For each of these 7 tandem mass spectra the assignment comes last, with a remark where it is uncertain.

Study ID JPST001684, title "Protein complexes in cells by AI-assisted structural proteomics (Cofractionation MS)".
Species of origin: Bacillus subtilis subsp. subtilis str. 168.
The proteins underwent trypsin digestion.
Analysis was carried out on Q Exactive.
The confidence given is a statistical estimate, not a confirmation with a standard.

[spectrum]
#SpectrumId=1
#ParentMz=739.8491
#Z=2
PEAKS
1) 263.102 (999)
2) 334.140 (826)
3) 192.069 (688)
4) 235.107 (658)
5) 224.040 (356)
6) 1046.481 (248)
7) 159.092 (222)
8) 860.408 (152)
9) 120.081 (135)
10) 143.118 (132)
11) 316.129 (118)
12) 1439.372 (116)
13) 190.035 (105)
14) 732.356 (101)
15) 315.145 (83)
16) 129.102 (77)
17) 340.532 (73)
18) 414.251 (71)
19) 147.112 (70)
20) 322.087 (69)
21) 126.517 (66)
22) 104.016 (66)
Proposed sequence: DFAVWQNE(me)AEQK (45%); or DFAVWQNEAE(me)QK (45%)
Localization is not certain.
Ions assigned, assuming the first: 120.081 (imm(F)) | 129.102 (y1-H2O) | 147.112 (y1) | 159.092 (imm(W)) | 235.107 (a2) | 263.102 (b2) | 315.145 (int. WQ) | 316.129 (b3-H2O) | 334.140 (b3) | 732.356 (y6) | 860.408 (y7) | 1046.481 (y8)

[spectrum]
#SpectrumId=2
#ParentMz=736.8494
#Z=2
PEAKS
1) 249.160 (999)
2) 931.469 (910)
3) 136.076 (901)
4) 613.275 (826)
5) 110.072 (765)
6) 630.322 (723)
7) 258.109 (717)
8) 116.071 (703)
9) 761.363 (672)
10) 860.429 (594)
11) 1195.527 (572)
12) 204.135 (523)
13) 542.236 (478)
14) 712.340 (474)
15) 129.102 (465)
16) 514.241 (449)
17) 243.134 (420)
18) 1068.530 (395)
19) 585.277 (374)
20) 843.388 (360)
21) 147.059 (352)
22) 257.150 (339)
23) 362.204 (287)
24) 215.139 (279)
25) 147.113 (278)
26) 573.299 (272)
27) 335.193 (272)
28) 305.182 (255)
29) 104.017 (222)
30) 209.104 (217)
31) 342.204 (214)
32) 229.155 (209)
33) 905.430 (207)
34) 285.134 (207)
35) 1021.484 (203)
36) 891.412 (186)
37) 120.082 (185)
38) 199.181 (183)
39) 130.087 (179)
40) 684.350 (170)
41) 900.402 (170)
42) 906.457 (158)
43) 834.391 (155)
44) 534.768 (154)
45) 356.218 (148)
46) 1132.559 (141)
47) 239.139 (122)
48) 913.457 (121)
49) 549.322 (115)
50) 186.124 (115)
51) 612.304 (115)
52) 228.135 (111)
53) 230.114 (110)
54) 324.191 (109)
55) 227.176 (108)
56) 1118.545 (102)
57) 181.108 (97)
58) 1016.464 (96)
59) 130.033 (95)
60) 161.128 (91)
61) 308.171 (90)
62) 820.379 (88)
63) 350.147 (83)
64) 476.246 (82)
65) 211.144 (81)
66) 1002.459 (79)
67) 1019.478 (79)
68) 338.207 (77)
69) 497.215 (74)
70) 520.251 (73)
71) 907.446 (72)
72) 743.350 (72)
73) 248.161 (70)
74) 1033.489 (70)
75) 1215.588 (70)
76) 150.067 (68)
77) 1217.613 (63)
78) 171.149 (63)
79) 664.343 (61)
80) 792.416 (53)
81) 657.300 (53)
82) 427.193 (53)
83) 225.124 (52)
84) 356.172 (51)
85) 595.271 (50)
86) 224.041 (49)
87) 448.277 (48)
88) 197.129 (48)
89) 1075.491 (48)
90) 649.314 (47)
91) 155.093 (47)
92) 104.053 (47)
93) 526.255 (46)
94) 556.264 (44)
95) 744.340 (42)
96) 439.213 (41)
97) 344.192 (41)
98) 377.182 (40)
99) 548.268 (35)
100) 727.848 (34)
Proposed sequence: GGE(me)FHAVMGPNGTGK (85%)
Ions assigned: 104.053 (imm(M)) | 110.072 (imm(H)) | 120.082 (imm(F)) | 129.102 (y1-H2O) | 130.087 (y1-NH3) | 147.113 (y1) | 181.108 (int. HA-CO) | 186.124 (y2-H2O) | 204.135 (y2) | 209.104 (int. HA) | 230.114 (a3) | 258.109 (b3) | 285.134 (int. FH) | 305.182 (y3) | 308.171 (int. HAV) | 344.192 (y4-H2O) | 356.172 (int. FHA) | 362.204 (y4) | 427.193 (int. PNGTG) | 439.213 (int. HAVM) | 476.246 (y5) | 514.241 (a5) | 526.255 (y11-NH3++) | 534.768 (y11++) | 542.236 (b5) | 573.299 (y6) | 585.277 (a6) | 613.275 (b6) | 630.322 (y7) | 684.350 (a7) | 712.340 (b7) | 727.848 (precursor-H2O++) | 743.350 (y8-H2O) | 744.340 (y8-NH3) | 761.363 (y8) | 843.388 (b8) | 860.429 (y9) | 900.402 (b9) | 913.457 (y10-H2O) | 931.469 (y10) | 1068.530 (y11) | 1215.588 (y12)

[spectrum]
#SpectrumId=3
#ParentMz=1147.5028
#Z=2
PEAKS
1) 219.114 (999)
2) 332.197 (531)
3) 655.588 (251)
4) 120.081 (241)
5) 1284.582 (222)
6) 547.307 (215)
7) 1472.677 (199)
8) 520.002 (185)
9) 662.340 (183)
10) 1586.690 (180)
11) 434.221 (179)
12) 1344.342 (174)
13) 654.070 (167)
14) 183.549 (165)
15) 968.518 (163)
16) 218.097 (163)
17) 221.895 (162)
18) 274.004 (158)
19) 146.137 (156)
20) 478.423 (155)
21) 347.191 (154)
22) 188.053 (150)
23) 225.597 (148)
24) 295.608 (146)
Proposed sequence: FALMNMDGMTYDELDLSGE(me)K (40%)
Ions assigned: 120.081 (imm(F)) | 219.114 (b2) | 332.197 (b3) | 347.191 (y3) | 434.221 (y4) | 547.307 (y5) | 662.340 (y6) | 1586.690 (y14)

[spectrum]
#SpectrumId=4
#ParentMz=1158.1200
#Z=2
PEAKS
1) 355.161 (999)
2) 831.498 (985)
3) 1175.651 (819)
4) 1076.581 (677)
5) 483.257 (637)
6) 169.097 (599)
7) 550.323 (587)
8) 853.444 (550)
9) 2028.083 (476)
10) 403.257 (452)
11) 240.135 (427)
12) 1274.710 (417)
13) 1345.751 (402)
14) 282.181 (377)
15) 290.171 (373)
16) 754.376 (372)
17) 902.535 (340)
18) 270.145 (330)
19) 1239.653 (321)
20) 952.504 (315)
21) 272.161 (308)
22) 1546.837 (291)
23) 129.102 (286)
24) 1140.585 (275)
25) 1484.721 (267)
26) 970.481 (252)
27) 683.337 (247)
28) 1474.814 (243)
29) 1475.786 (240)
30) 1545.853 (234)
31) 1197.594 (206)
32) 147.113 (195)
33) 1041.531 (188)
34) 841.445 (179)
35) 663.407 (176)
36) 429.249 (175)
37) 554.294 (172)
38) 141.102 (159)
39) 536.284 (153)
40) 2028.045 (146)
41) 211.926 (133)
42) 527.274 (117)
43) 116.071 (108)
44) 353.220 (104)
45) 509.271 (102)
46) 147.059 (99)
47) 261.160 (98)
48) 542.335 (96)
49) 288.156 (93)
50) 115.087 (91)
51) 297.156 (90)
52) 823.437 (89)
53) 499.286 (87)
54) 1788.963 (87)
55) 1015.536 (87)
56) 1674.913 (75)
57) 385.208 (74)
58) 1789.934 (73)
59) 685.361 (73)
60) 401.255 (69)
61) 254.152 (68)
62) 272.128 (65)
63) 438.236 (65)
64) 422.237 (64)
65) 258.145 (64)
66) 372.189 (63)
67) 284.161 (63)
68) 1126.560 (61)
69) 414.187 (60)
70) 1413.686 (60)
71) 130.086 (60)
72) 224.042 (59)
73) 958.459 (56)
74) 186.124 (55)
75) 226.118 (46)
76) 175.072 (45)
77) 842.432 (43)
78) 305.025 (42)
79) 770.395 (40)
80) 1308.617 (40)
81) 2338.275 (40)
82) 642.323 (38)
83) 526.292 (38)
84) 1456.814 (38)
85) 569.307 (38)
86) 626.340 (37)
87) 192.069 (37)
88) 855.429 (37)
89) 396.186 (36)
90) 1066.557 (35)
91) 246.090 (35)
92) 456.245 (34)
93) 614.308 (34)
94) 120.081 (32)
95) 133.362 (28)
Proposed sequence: SSIPAADKAEAVVC[+71.0371]APALFLE[+14.0157]K (40%)
Ions assigned: 120.081 (imm(F)) | 129.102 (y1-H2O) | 130.086 (y1-NH3) | 141.102 (int. PA-CO) | 147.113 (y1) | 169.097 (int. PA) | 175.072 (b2) | 240.135 (int. PAA) | 246.090 (int. C[+71.0371]A) | 261.160 (int. LF) | 270.145 (b3-H2O) | 272.161 (y2-H2O) | 282.181 (int. IPA) | 288.156 (b3) | 290.171 (y2) | 353.220 (int. IPAA) | 355.161 (int. PAAD) | 385.208 (b4) | 403.257 (y3) | 429.249 (int. PALF) | 438.236 (b5-H2O) | 456.245 (b5) | 483.257 (int. PAADK) | 499.286 (a6) | 509.271 (b6-H2O) | 527.274 (b6) | 542.335 (int. PALFL) | 550.323 (y4) | 554.294 (int. PAADKA) | 663.407 (y5) | 770.395 (b8) | 823.437 (b9-H2O) | 831.498 (y7) | 841.445 (b9) | 902.535 (y8) | 970.481 (b10) | 1041.531 (b11) | 1076.581 (y9) | 1140.585 (b12) | 1175.651 (y10) | 1239.653 (b13) | 1274.710 (y11) | 1345.751 (y12) | 1413.686 (b14) | 1456.814 (y13-H2O) | 1474.814 (y13) | 1484.721 (b15) | 1545.853 (y14) | 1788.963 (y16) | 2028.083 (y19)

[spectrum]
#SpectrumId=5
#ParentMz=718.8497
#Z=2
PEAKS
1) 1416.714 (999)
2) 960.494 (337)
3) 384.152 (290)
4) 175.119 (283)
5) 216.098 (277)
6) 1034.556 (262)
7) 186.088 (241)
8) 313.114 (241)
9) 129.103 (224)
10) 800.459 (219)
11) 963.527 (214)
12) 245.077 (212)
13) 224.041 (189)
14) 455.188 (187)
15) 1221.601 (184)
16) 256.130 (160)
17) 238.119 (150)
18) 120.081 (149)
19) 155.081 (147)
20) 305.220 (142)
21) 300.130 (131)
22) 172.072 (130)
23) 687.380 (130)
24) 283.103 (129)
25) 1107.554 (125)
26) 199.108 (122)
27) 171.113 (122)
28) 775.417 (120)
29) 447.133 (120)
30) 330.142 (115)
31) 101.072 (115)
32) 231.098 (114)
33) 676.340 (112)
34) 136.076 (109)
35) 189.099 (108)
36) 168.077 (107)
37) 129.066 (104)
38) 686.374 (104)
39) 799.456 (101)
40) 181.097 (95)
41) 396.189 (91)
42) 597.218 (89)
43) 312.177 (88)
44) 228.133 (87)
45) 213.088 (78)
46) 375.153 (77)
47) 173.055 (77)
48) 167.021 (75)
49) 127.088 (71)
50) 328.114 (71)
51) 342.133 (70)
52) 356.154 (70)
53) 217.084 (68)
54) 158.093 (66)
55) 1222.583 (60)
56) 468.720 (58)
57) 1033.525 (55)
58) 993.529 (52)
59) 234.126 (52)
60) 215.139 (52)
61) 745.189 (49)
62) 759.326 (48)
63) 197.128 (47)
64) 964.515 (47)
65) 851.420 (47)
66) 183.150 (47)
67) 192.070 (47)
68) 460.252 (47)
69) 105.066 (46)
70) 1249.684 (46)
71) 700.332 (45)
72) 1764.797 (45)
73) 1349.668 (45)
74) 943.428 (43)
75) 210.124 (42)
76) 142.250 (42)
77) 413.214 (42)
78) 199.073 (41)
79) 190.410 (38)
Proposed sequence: SQNFGQVSN(-nh3)AFVR (70%)
Ions assigned: 101.072 (imm(Q)) | 120.081 (imm(F)) | 158.093 (y1-NH3) | 175.119 (y1) | 199.073 (b2-NH3) | 216.098 (b2) | 313.114 (b3-NH3) | 330.142 (b3) | 676.340 (y6) | 775.417 (y7) | 960.494 (y9) | 1107.554 (y10) | 1221.601 (y11) | 1349.668 (y12)

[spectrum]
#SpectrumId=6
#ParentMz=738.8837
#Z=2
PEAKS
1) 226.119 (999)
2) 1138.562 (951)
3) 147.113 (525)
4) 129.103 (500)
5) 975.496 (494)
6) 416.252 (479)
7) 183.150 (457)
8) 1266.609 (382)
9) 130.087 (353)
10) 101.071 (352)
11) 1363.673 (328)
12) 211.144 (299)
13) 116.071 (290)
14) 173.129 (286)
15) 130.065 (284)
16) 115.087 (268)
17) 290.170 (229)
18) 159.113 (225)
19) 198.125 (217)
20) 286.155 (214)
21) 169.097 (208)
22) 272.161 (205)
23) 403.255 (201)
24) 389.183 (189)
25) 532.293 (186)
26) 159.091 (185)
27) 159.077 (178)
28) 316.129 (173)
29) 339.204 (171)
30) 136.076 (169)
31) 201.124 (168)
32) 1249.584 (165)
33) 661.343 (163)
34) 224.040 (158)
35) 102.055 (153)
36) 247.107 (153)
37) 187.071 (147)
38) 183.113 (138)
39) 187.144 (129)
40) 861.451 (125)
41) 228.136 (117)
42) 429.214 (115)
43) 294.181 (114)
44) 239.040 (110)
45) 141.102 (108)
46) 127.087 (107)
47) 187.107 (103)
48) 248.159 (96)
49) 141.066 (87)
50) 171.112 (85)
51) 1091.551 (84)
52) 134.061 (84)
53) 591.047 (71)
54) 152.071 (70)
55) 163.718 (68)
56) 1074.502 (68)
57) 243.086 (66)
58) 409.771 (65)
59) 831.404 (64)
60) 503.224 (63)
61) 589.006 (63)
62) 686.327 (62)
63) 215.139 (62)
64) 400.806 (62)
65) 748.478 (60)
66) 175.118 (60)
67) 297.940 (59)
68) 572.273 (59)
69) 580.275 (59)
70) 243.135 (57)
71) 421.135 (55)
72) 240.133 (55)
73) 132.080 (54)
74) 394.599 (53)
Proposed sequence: LPQYNSLEELE(me)K (90%)
Ions assigned: 101.071 (imm(Q)) | 102.055 (imm(E)) | 129.103 (y1-H2O) | 130.087 (y1-NH3) | 136.076 (imm(Y)) | 147.113 (y1) | 183.150 (a2) | 211.144 (b2) | 272.161 (y2-H2O) | 290.170 (y2) | 339.204 (b3) | 389.183 (int. PQY) | 403.255 (y3) | 503.224 (int. PQYN) | 532.293 (y4) | 661.343 (y5) | 861.451 (y7) | 975.496 (y8) | 1074.502 (b9) | 1138.562 (y9) | 1249.584 (y10-NH3) | 1266.609 (y10) | 1363.673 (y11)

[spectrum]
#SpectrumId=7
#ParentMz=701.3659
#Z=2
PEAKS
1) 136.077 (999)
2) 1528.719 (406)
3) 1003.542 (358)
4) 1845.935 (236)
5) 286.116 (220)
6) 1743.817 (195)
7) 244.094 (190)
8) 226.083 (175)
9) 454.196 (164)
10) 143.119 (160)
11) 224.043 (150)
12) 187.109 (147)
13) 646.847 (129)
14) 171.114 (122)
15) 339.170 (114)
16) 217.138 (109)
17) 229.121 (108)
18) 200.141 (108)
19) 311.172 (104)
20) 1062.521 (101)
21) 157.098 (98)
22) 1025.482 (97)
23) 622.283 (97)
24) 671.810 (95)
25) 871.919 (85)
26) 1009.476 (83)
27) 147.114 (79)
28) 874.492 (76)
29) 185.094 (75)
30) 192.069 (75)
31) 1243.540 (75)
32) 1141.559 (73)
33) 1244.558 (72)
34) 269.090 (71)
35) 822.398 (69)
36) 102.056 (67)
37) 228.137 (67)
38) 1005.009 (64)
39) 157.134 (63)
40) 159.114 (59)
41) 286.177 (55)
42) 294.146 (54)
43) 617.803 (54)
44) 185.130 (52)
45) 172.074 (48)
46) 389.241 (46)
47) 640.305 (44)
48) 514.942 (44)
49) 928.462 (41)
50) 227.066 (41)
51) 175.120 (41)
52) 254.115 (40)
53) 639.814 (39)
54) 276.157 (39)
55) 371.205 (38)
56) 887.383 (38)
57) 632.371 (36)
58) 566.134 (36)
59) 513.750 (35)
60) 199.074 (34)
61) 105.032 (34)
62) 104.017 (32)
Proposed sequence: GNNIEELTAAIEK (90%)
Ions assigned: 102.056 (imm(E)) | 147.114 (y1) | 172.074 (b2) | 269.090 (b3-NH3) | 276.157 (y2) | 286.116 (b3) | 389.241 (y3) | 632.371 (y6) | 874.492 (y8) | 1003.542 (y9)